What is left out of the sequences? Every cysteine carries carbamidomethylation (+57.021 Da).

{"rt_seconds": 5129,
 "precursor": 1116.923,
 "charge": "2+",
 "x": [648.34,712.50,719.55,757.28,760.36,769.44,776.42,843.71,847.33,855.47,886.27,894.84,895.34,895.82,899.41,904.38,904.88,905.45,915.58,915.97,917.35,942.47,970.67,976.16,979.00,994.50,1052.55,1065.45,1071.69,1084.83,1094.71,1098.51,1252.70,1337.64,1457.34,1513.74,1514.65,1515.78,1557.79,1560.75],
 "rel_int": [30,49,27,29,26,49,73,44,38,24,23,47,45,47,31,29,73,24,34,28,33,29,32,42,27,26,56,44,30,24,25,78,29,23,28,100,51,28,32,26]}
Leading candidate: DQSNCGCCWAFAGAEAASDR
Posterior probability: 90%
Mods: only the fixed ones; Elemental formula: C88H129N29O34S3; Theoretical neutral mass: 2231.8419 Da; Bonds covered: 7 of 19; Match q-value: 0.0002; Measured neutral mass: 2231.831 Da; Residues the ladder does not order: D1-N4, C5-W9, E15-R20
Interpreted peaks:
- 648.34: y6
- 719.55: y7
- 776.42: y8
- 847.33: y9
- 894.84: y16++
- 994.50: y10
- 1065.45: y11
- 1457.34: b12

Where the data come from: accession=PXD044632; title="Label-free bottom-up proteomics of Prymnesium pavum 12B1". The biological material was derived from Prymnesium parvum. Sample details: strain: 12B1; material: lyophilized cell pellet; extract: tryptic peptides (urea/SDS lysate). Enzyme: trypsin. How were the spectra acquired? On Orbitrap Fusion, using CID. MS2 resolution: low (0.5 m/z tolerance).